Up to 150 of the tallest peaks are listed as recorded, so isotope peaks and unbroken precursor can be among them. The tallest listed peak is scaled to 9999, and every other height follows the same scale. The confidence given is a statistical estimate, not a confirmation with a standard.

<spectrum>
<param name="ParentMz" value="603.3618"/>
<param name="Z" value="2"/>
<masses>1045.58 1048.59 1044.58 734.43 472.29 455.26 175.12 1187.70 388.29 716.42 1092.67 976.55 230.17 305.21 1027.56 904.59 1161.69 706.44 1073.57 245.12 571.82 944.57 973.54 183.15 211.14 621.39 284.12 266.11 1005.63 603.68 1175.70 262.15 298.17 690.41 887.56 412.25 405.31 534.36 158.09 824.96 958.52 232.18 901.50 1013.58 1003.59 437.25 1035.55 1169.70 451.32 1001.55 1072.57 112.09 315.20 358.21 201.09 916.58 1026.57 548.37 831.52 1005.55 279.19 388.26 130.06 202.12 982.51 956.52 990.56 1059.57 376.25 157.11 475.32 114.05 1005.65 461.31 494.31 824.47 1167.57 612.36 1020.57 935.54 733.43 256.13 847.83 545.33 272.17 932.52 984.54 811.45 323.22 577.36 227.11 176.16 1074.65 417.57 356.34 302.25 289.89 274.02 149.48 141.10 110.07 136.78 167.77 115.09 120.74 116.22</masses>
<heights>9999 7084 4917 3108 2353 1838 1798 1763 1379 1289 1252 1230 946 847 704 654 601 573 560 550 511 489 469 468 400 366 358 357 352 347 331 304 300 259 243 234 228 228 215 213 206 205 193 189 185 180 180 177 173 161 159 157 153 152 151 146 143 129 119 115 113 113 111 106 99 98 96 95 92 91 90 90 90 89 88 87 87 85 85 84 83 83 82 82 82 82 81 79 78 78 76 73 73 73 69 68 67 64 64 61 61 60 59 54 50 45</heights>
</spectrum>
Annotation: immonium R-NH3 = 112.09 | b1 = 114.05 | y1-H2O = 157.11 | y1-NH3 = 158.09 | y1 = 175.12 | b2 = 201.09 | y2-NH3 = 245.12 | y2 = 262.15 | b3-H2O = 284.12 | int. PLS = 298.17 | whole tag = 305.21 | y3-NH3 = 358.21 | y4-NH3 = 455.26 | y4 = 472.29 | y6-H2O(2+) = 494.31 | int. STK[+304.2071] = 621.39 | a4 = 706.44 | b4-H2O = 716.42 | b4 = 734.43 | y5-NH3 = 887.56 | y5 = 904.59 | a6 = 916.58 | b6 = 944.57 | y6 = 1005.63 | b7-H2O = 1013.58 | y7-H2O = 1074.65 | y7 = 1092.67
Interpretation: [+42.0106]-ASTK[+304.2071]PLSR (99%)
PTMs: acetylation on the N-terminus and a TMTpro tag on K4; Precursor mass error: -0.8 ppm; Intensity explained: 32%; Cleavages seen: 6 of 7; From protein: Oxaloacetate tautomerase FAHD1, mitochondrial (Fahd1, Q8R0F8); Protein positions: 2-9; Precursor neutral mass: 1204.709 Da; Residues whose order the peaks leave open: P5-L6

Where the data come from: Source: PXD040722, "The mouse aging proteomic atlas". The biological source of the sample is Mus musculus. Sample conditions: strain: C57BL/6J; genotype: wild type; mixed in run: ages 6, 15, 24 and 30 months. Proteolysis was carried out with trypsin. Which instrument? Orbitrap Fusion Lumos.